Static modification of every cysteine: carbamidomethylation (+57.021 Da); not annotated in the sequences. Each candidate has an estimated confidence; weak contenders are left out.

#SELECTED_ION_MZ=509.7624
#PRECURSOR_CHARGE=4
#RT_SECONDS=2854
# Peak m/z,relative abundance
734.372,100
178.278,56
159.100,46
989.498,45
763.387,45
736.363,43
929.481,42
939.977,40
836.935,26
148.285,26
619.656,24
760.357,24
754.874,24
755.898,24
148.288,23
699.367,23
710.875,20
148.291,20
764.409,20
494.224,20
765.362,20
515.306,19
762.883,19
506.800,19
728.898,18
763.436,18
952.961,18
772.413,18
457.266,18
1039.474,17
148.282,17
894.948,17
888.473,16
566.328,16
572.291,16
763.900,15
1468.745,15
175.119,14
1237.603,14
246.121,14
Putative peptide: YSPESQSQTVLHPRPGPR 99%
Molecular formula: C88H138N28O28
Calculated mass: 2035.0235 Da
Precursor mass error: -1.5 ppm
Bond coverage: 9 of 17
Protein's organism: Mus musculus
Measured neutral mass: 2035.020 Da
Residues the ladder does not order: S2-P3, Q6-T9, H12-P13, R14-P17
Assignments: y1 = 175.12, z1 = 159.10, z5 = 566.33, z8(2+) = 457.27, z9(2+) = 506.80, z13(2+) = 728.90, z14(2+) = 772.41, z15(2+) = 836.94, z17(3+) = 619.66, c4 = 494.22, c11 = 1237.60, c13(2+) = 736.36, c17(2+) = 939.98

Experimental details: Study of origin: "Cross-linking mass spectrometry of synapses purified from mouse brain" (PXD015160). Sample origin: Mus musculus. Conditions of this sample: material: hippocampal synaptosomes; treatment: DSSO cross-linking. The digesting enzyme was trypsin. Spectra were acquired by ETD fragmentation; the instrument was LTQ Orbitrap.